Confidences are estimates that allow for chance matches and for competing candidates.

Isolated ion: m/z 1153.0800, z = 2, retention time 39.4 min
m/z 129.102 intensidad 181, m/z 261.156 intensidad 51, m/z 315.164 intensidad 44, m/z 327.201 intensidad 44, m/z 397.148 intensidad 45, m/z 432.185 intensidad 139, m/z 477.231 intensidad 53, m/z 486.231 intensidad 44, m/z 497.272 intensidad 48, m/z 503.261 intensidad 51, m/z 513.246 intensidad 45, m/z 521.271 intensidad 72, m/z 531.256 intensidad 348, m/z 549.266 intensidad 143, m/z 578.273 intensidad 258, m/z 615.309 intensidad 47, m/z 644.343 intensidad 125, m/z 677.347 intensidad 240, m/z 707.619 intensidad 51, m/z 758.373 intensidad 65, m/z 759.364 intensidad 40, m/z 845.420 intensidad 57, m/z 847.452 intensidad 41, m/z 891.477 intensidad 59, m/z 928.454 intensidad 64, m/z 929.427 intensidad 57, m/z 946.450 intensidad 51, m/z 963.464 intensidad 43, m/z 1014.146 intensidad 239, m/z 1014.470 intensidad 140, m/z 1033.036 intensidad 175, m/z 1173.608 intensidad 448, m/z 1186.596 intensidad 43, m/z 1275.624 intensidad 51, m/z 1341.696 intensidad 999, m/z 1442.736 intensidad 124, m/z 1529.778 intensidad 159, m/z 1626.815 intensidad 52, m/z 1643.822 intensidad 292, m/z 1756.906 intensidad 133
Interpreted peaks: 129.102 [y1-H2O], 261.156 [y2], 315.164 [int(INS)], 327.201 [int(VIN)], 432.185 [b5-H2O], 477.231 [y4], 497.272 [int(PANTI)], 521.271 [a6], 531.256 [b6-H2O], 549.266 [b6], 578.273 [y5], 644.343 [b7-H2O], 677.347 [y6], 759.364 [b8-NH3], 845.420 [b9-H2O], 891.477 [y8], 1173.608 [y11], 1341.696 [y13], 1442.736 [y14], 1529.778 [y15], 1643.822 [y16], 1756.906 [y17]
Suggested sequence: SFGTGVINSTPAPANTIVTSENK (0.99)
Modified residues: none; Calculated mass: 2304.1598 Da; Precursor error: -6.2 ppm; Matched intensity: 76%; Cleavages seen: 11 of 22; Organism: Homo sapiens; Order not shown by the fragments: S1-V6, P11-A12, P13-N15, T16-I17, S20-E21, N22-K23

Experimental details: The sample under study is from Homo sapiens. Frag. method: HCD.